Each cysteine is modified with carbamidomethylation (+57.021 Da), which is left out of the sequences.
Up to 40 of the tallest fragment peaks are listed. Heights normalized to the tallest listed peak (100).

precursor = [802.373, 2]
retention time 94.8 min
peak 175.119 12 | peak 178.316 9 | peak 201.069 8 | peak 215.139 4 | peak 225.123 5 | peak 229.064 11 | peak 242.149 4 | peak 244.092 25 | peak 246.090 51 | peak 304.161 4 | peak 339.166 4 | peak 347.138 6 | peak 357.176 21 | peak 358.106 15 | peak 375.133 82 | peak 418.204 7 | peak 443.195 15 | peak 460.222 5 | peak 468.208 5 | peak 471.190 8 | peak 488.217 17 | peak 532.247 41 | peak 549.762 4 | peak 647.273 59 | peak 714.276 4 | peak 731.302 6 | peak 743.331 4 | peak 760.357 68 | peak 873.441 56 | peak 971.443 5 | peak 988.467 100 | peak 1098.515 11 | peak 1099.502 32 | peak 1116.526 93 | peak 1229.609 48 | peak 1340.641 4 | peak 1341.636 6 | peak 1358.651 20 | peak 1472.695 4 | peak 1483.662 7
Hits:
1) MNELQDLLDNNER - fair, 75%
2) MNELQDLIDNNER - speculative, 25%
I/L variants: identical fragment masses.
Precursor neutral mass: 1602.731 Da
Peak identities under the best match:
mz,ion
175.119,y1
304.161,y2
418.204,y3
532.247,y4
647.273,y5
760.357,y6
873.441,y7
988.467,y8
1116.526,y9
1229.609,y10
1358.651,y11
1472.695,y12
246.090,b2
375.133,b3
488.217,b4
731.302,b6
743.331,y6-NH3
971.443,y8-NH3
1098.515,y9-H2O
1099.502,y9-NH3
549.762,y9-H2O++
1340.641,y11-H2O
1341.636,y11-NH3
229.064,b2-NH3
358.106,b3-NH3
471.190,b4-NH3
714.276,b6-NH3
347.138,a3
460.222,a4
242.149,internal-LQ
244.092,internal-NE
339.166,internal-NEL-H2O
357.176,internal-NEL

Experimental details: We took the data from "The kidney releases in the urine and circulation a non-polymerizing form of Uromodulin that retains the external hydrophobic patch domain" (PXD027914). Proteolytic enzyme: trypsin. Ion dissociation was performed by HCD.